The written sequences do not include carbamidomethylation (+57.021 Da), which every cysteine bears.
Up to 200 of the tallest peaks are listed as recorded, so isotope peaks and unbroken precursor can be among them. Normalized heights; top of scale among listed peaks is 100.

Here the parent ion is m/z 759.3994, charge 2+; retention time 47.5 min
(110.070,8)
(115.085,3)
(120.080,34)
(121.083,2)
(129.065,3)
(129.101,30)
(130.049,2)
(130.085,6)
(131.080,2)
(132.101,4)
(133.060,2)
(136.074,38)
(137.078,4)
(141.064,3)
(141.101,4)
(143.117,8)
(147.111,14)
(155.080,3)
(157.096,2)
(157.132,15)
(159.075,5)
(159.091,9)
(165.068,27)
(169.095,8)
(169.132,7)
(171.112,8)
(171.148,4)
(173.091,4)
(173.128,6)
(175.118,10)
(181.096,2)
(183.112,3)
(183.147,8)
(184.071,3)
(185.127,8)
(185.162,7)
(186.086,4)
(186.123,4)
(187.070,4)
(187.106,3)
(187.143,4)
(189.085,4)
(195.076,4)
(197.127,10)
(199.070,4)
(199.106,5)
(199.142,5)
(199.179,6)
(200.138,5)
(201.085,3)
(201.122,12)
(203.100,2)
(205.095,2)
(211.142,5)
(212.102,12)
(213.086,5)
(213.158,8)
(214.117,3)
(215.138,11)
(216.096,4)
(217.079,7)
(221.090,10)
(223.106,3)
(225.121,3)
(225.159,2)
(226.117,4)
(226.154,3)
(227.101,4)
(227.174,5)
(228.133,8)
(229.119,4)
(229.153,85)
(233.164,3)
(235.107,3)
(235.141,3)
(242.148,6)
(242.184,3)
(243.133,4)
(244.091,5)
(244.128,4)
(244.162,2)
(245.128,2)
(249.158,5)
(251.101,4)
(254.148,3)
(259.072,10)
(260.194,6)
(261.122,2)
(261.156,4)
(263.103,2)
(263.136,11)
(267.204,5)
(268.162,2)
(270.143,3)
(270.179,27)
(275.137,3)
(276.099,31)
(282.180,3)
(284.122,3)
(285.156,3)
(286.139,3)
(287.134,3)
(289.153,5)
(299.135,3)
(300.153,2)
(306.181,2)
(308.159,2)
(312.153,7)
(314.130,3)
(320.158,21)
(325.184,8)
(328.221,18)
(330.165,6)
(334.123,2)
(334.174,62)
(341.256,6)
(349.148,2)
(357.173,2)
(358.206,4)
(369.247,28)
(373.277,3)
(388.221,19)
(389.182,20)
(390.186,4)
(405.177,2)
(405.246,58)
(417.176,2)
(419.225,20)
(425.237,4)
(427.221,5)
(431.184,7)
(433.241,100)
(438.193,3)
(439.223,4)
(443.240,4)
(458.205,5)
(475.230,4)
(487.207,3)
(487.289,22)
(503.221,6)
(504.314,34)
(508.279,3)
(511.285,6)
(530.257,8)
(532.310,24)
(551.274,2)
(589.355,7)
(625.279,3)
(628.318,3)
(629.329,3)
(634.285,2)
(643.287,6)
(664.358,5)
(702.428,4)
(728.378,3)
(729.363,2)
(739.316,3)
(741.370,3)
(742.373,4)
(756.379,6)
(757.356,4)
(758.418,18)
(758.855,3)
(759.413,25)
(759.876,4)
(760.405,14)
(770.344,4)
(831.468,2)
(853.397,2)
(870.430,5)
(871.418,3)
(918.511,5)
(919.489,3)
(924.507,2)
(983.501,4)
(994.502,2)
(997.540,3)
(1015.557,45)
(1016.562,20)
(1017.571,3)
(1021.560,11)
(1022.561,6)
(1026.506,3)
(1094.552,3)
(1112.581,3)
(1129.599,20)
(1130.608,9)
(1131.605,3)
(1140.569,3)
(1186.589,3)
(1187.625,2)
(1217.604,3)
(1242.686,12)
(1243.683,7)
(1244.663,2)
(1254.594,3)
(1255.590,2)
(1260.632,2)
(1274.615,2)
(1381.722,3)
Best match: no reliable match

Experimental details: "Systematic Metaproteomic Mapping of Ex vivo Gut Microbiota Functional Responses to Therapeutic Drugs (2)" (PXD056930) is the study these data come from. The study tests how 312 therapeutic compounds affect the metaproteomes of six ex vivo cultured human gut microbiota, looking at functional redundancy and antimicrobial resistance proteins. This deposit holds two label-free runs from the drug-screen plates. Sample details: organism: human gut metagenome; material: feces (ex vivo cultured gut microbiota). Peptides were generated by digestion with trypsin. For these measurements the instrument was Orbitrap Exploris 480 and fragmentation was done by HCD.